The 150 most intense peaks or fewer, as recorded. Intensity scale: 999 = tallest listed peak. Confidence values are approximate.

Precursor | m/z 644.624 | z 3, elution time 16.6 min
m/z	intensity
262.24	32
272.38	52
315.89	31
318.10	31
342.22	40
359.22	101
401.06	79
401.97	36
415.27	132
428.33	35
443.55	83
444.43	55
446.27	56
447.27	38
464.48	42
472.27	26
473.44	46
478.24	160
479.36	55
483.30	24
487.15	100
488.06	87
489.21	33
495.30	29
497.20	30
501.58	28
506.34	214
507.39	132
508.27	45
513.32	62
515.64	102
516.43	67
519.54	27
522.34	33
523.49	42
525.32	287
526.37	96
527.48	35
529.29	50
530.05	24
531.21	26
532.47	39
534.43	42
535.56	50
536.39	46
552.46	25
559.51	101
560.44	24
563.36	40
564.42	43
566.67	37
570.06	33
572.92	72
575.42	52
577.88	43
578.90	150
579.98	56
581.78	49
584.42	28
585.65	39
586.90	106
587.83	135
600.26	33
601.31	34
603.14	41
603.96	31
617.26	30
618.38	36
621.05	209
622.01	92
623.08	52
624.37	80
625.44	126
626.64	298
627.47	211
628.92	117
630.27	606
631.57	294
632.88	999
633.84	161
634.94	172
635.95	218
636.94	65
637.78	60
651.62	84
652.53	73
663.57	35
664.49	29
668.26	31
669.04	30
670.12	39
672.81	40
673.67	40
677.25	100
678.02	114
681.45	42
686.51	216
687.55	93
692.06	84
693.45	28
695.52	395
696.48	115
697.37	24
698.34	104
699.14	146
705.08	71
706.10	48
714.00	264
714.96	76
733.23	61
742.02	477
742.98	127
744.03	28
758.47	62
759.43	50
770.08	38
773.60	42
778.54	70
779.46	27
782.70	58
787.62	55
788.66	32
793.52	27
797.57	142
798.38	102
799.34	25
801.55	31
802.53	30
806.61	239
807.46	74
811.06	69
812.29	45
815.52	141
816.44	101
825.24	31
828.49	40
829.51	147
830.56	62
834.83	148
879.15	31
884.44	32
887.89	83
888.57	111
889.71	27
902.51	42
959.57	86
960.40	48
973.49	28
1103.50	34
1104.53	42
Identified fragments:
262.24: y2 +SR
515.64: y11^2+
678.02: y14^2+ +THS
742.02: y15^2+ +E
686.51: b14^2+
Assignment: M(ox)M(ox)PGETHSAAPGTAADLSR - about even, 40%; else MM(ox)P(ox)GETHSAAPGTAADLSR - less likely, 5%
Neutral mass: 1930.850 Da

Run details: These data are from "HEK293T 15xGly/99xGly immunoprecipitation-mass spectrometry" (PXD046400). The sample was prepared from Homo sapiens. The sample: strain: HEK293T; material: cells; extract: anti-HA immunoprecipitate. The protease here was trypsin. Spectra were recorded on LTQ Orbitrap Elite using CID fragmentation. The fragment scans are low resolution (about ±0.5 m/z).